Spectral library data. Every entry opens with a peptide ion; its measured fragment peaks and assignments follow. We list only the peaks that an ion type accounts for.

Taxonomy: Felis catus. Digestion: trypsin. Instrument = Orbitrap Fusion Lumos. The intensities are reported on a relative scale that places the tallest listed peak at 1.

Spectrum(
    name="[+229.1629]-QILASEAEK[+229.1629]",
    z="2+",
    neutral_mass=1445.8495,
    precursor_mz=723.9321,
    peaks={
    1089.627: (0.36, "y8"),
    1071.588: (0.15, "b8"),
    976.547: (0.41, "y7"),
    942.539: (0.07, "b7"),
    871.506: (0.20, "b6"),
    863.464: (0.36, "y6"),
    792.429: (0.43, "y5"),
    774.415: (0.08, "y5-18"),
    742.465: (0.09, "b5"),
    715.421: (0.14, "precursor-17^2+"),
    714.928: (0.09, "precursor-18^2+"),
    705.396: (0.08, "y4"),
    655.433: (0.31, "b4"),
    584.396: (0.40, "b3"),
    576.353: (0.21, "y3"),
    505.317: (0.11, "y2"),
    471.312: (0.45, "b2"),
    443.318: (0.16, "a2"),
    376.275: (0.39, "y1"),
    358.228: (0.62, "b1"),
    330.234: (0.17, "a1"),
    230.170: (1.00, "whole tag")
}
)
Posterior probability: 0.99

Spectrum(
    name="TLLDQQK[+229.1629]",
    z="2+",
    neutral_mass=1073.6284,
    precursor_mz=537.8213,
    peaks={
    860.500: (0.49, "y5"),
    843.474: (0.04, "y5-17"),
    842.490: (0.03, "y5-18"),
    747.417: (0.85, "y4"),
    730.391: (0.09, "y4-17"),
    729.407: (0.04, "y4-18"),
    632.391: (0.44, "y3"),
    615.365: (0.30, "y3-17"),
    614.379: (0.04, "y3-18"),
    504.333: (0.60, "y2"),
    486.323: (0.04, "y2-18"),
    443.249: (0.03, "b4"),
    430.754: (0.02, "y5^2+"),
    376.275: (0.61, "y1"),
    374.210: (0.02, "y4^2+"),
    372.150: (0.02, "DQQ internal"),
    365.700: (0.07, "y4-17^2+"),
    357.177: (0.04, "LDQ internal"),
    342.201: (0.02, "LLD internal"),
    328.222: (0.05, "b3"),
    310.212: (0.02, "b3-18"),
    257.124: (0.02, "QQ internal"),
    244.092: (0.07, "DQ internal"),
    230.170: (0.18, "whole tag"),
    229.118: (0.07, "LD internal"),
    227.175: (0.02, "LL internal"),
    215.138: (0.65, "b2"),
    201.123: (0.04, "LD-28 internal"),
    199.180: (0.03, "LL-28 internal"),
    197.128: (0.02, "b2-18"),
    187.144: (1.00, "a2"),
    101.071: (0.08, "imm Q")
}
)
Posterior probability: 0.99

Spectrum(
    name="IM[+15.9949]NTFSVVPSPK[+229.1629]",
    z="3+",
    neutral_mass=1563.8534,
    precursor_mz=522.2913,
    peaks={
    792.355: (0.04, "b7-17"),
    791.378: (0.05, "b7-18"),
    710.318: (0.04, "b6"),
    692.305: (0.10, "b6-18"),
    657.411: (0.70, "y4"),
    623.284: (0.04, "b5"),
    560.358: (0.21, "y3"),
    476.215: (0.07, "b4"),
    473.327: (1.00, "y2"),
    376.275: (0.64, "y1"),
    329.209: (0.12, "y4^2+"),
    262.085: (0.06, "M[+15.9949]N internal"),
    261.127: (0.05, "b2"),
    237.167: (0.17, "y2^2+"),
    230.169: (0.34, "whole tag"),
    185.091: (0.20, "PS internal"),
    167.081: (0.05, "PS-18 internal"),
    157.096: (0.13, "PS-28 internal"),
    120.080: (0.16, "imm F")
}
)
Posterior probability: 0.99

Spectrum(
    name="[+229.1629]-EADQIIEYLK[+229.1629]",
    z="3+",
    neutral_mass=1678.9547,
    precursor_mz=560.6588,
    peaks={
    1028.542: (0.15, "b7"),
    899.501: (0.07, "b6"),
    894.546: (0.12, "y5"),
    786.417: (0.72, "b5"),
    781.463: (0.43, "y4"),
    763.453: (0.08, "y4-18"),
    758.421: (0.11, "a5"),
    673.334: (1.00, "b4"),
    652.421: (0.40, "y3"),
    645.339: (0.07, "a4"),
    545.275: (0.32, "b3"),
    489.358: (0.41, "y2"),
    430.249: (0.05, "b2"),
    376.275: (0.70, "y1"),
    359.212: (0.03, "b1"),
    243.133: (0.07, "IE internal"),
    230.169: (0.16, "whole tag"),
    215.138: (0.05, "IE-28 internal"),
    136.075: (0.19, "imm Y"),
    102.054: (0.06, "imm E"),
    101.070: (0.04, "imm Q")
}
)
Posterior probability: 0.99

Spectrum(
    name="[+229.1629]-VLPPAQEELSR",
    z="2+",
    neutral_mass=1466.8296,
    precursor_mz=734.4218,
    peaks={
    1206.694: (0.04, "b9"),
    1139.601: (0.36, "y10"),
    1093.603: (0.05, "b8"),
    1026.518: (1.00, "y9"),
    1009.493: (0.12, "y9-17"),
    1008.507: (0.06, "y9-18"),
    964.559: (0.04, "b7"),
    929.466: (0.22, "y8"),
    835.526: (0.04, "b6"),
    832.413: (0.07, "y7"),
    761.374: (0.04, "y6"),
    707.462: (0.08, "b5"),
    652.289: (0.04, "PPAQEE internal"),
    539.372: (0.02, "b3"),
    523.250: (0.05, "PPAQE internal"),
    513.763: (0.13, "y9^2+"),
    504.276: (0.06, "y4"),
    465.236: (0.03, "y8^2+"),
    442.321: (0.53, "b2"),
    414.326: (0.08, "a2"),
    394.205: (0.02, "PPAQ internal"),
    375.233: (0.06, "y3"),
    329.237: (0.62, "b1"),
    301.242: (0.29, "a1"),
    258.107: (0.02, "QE internal"),
    245.124: (0.03, "y2-17"),
    230.169: (0.42, "whole tag"),
    175.118: (0.08, "y1"),
    158.092: (0.02, "y1-17"),
    101.070: (0.02, "imm Q")
}
)
Posterior probability: 0.99

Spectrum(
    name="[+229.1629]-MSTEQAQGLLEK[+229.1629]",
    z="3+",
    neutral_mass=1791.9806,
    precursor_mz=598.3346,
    peaks={
    1175.584: (0.05, "b9"),
    1062.504: (0.36, "b8"),
    1045.484: (0.05, "b8-17"),
    1005.486: (0.10, "b7"),
    977.489: (0.05, "a7"),
    916.565: (0.06, "y6"),
    899.533: (0.08, "y6-17"),
    877.426: (0.36, "b6"),
    859.417: (0.04, "b6-18"),
    849.432: (0.04, "a6"),
    806.389: (0.63, "b5"),
    788.505: (0.48, "y5"),
    788.375: (0.05, "b5-18"),
    778.393: (0.08, "a5"),
    731.483: (0.14, "y4"),
    678.331: (0.59, "b4"),
    650.337: (0.07, "a4"),
    618.400: (0.87, "y3"),
    549.288: (0.21, "b3"),
    531.278: (0.10, "b3-18"),
    505.317: (1.00, "y2"),
    487.306: (0.08, "y2-18"),
    449.782: (0.06, "y6-18^2+"),
    448.242: (0.07, "b2"),
    376.275: (0.75, "y1"),
    361.209: (0.09, "b1"),
    299.170: (0.03, "QGL internal"),
    258.107: (0.04, "EQ internal"),
    257.123: (0.05, "AQG internal"),
    243.133: (0.03, "LE internal"),
    240.097: (0.08, "EQ-18 internal"),
    230.169: (0.28, "whole tag"),
    200.102: (0.12, "QA internal"),
    186.087: (0.07, "QG internal"),
    171.112: (0.04, "GL internal"),
    143.117: (0.03, "GL-28 internal"),
    102.054: (0.07, "imm E"),
    101.070: (0.15, "imm Q")
}
)
Posterior probability: 0.99